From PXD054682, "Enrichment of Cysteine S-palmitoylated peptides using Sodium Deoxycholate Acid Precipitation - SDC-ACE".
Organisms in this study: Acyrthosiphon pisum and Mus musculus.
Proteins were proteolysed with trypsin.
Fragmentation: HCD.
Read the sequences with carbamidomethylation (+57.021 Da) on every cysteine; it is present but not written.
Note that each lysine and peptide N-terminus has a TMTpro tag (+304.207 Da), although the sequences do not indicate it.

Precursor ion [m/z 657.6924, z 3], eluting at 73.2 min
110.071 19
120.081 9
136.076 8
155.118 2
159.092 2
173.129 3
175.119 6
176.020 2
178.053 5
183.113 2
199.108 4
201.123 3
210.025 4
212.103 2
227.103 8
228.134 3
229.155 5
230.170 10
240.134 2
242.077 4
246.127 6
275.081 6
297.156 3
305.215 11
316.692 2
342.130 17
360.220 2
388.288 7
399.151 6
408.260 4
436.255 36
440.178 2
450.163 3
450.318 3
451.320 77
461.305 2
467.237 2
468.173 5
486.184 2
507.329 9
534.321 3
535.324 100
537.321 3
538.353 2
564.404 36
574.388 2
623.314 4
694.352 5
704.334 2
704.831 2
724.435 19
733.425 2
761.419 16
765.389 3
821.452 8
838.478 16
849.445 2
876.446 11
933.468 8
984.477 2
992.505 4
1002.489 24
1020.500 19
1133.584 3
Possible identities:
* MVPEDGSLNCLK (0.99)
Mods: only the fixed ones
Precursor mass error: +4.6 ppm
Intensity explained: 76%
Neutral mass: 1970.055 Da
Termini: one end was not made by the enzyme
Order not fixed by the main ion series: P3-E4
Ion assignments: 173.129 is int. SL-CO, 183.113 is int. SL-H2O, 199.108 is int. PE-CO, 201.123 is int. SL, 227.103 is int. PE, 228.134 is int. LN, 275.081 is int. NC, 305.215 is whole tag, 342.130 is int. PED, 399.151 is int. PEDG, 408.260 is a1+, 436.255 is b1+, 451.320 is y1+, 486.184 is int. PEDGS, 507.329 is a2+, 535.324 is b2+, 564.404 is y2+, 724.435 is y3+, 733.425 is a4+, 761.419 is b4+, 821.452 is y4-NH3+, 838.478 is y4+, 876.446 is b5+, 933.468 is b6+, 992.505 is a7+, 1002.489 is b7-H2O+, 1020.500 is b7+, 1133.584 is b8+